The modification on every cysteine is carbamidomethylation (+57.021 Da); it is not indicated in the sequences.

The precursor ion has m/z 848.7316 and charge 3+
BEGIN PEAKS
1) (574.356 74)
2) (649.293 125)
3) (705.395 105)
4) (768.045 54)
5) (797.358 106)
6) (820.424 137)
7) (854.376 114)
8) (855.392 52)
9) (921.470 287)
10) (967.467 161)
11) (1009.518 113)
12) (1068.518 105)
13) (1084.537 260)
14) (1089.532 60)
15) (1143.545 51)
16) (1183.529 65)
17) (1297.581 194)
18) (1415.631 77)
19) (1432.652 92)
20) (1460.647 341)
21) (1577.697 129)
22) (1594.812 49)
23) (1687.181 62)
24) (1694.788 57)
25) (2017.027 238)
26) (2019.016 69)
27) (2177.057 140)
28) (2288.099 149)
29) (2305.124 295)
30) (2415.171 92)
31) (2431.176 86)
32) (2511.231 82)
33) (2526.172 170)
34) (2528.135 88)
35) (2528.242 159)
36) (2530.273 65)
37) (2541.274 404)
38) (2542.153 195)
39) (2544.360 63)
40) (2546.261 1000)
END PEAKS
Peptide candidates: {"TDRNYFGITDNYYTDMTGLVGK": 0.99}
Formula: C112H166N28O38S; Backbone bonds with an ion: 11 of 21; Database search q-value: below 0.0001; Observed mass: 2543.173 Da
Peaks accounted for:
BEGIN PEAKS
1) (574.356 74) y6
2) (649.293 125) b11(2+)
3) (705.395 105) y7
4) (768.045 54) ?
5) (797.358 106) b6
6) (820.424 137) y8
7) (854.376 114) b7
8) (855.392 52) ?
9) (921.470 287) y9
10) (967.467 161) b8
11) (1009.518 113) ?
12) (1068.518 105) b9
13) (1084.537 260) y10
14) (1089.532 60) ?
15) (1143.545 51) ?
16) (1183.529 65) b10
17) (1297.581 194) b11
18) (1415.631 77) ?
19) (1432.652 92) a12
20) (1460.647 341) b12
21) (1577.697 129) y14
22) (1594.812 49) ?
23) (1687.181 62) ?
24) (1694.788 57) ?
25) (2017.027 238) ?
26) (2019.016 69) ?
27) (2177.057 140) ?
28) (2288.099 149) ?
29) (2305.124 295) ?
30) (2415.171 92) ?
31) (2431.176 86) ?
32) (2511.231 82) ?
33) (2526.172 170) ?
34) (2528.135 88) ?
35) (2528.242 159) ?
36) (2530.273 65) ?
37) (2541.274 404) ?
38) (2542.153 195) ?
39) (2544.360 63) ?
40) (2546.261 1000) ?
END PEAKS

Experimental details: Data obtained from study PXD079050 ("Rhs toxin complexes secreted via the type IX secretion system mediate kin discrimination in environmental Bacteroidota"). The sample material stems from Chryseobacterium nematophagum. Recorded for this sample: material: culture supernatant (secreted proteins); time: overnight culture; extract: TCA precipitation. Proteolytic enzyme: trypsin. Acquired on timsTOF HT.